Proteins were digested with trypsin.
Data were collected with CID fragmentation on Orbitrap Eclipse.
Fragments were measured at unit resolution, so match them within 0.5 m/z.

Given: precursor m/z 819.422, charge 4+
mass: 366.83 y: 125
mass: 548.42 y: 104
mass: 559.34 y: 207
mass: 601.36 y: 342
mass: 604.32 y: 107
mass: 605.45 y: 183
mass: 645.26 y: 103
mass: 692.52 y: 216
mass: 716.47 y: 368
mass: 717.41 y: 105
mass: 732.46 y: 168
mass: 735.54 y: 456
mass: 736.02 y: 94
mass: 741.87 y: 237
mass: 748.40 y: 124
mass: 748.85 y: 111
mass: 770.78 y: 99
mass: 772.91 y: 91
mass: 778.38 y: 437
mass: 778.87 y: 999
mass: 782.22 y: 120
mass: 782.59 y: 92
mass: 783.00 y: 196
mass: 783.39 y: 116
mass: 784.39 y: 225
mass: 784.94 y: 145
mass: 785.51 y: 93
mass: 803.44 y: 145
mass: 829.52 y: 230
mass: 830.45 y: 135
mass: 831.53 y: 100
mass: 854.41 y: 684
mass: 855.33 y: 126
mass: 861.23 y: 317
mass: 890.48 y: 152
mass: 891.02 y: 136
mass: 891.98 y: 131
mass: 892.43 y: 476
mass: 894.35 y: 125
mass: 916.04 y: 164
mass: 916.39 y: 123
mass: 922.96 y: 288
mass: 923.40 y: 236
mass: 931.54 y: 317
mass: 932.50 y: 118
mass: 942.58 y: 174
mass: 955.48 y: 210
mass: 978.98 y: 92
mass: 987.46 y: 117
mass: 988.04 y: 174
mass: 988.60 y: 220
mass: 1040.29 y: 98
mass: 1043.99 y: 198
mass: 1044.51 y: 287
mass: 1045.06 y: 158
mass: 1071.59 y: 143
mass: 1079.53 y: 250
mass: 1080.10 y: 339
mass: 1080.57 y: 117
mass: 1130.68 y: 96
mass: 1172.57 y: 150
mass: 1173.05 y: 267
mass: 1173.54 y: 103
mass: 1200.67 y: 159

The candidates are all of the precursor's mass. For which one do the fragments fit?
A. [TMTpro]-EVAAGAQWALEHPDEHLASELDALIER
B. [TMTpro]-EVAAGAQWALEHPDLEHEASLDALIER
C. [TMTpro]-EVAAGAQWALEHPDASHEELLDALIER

[TMTpro]-EVAAGAQWALEHPDASHEELLDALIER (C). b and y ions matched in the spectrum: 23 for A, 22 for B and 26 for C.

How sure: 0.99
Peak annotations:
| m/z | ion |
|---|---|
| 601.36 | y5 |
| 604.32 | b3 |
| 716.47 | y6 |
| 717.41 | y6 isotope |
| 732.46 | b5 |
| 735.54 | b18^3 |
| 748.40 | y13^2 |
| 778.87 | b19^3 |
| 784.39 | b12^2 |
| 803.44 | b6 |
| 829.52 | y7 |
| 830.45 | y7 isotope |
| 854.41 | y15^2 |
| 890.48 | b14^2 |
| 892.43 | b22^3 |
| 922.96 | y16^2 |
| 931.54 | b7 |
| 932.50 | b7 isotope |
| 942.58 | y8 |
| 987.46 | y17^2 |
| 1043.99 | y18^2 |
| 1071.59 | y9 |
| 1079.53 | y19^2 |
| 1172.57 | y20^2 |
| 1200.67 | y10 |